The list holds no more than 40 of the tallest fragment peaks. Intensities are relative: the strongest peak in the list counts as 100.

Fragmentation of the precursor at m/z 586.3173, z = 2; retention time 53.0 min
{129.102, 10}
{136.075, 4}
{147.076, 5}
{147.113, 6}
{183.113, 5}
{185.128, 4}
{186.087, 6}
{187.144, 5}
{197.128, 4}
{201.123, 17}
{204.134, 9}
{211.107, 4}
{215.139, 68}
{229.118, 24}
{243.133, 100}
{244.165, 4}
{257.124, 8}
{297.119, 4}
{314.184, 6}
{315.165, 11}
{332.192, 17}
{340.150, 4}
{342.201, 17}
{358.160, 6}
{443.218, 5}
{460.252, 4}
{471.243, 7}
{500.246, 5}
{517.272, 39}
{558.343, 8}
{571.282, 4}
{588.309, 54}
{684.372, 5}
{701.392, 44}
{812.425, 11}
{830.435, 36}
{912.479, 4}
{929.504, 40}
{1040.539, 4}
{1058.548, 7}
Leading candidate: LEVELAGQQGK, 99%
PTMs: none | Elemental formula: C50H86N14O18 | Monoisotopic mass: 1170.6245 Da | Mass error: -3.8 ppm | Intensity explained: 93% | Precursor neutral mass: 1170.620 Da | Order not fixed by the main ion series: none
Fragment annotation:
147.113  y1
204.134  y2
332.192  y3
460.252  y4
517.272  y5
588.309  y6
701.392  y7
830.435  y8
929.504  y9
1058.548  y10
243.133  b2
342.201  b3
471.243  b4
129.102  y1-H2O
314.184  y3-H2O
315.165  y3-NH3
500.246  y5-NH3
571.282  y6-NH3
684.372  y7-NH3
812.425  y8-H2O
912.479  y9-NH3
1040.539  y10-H2O
215.139  a2
185.128  int LA
186.087  int GQ
201.123  int EV-CO
211.107  int EV-H2O
229.118  int EV
257.124  int QQ
340.150  int EVE-H2O
358.160  int EVE

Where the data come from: The sample was prepared from Marchantia polymorpha. Peptides were produced with trypsin as the protease. MS instrument: Orbitrap Exploris 480 | fragmentation: HCD.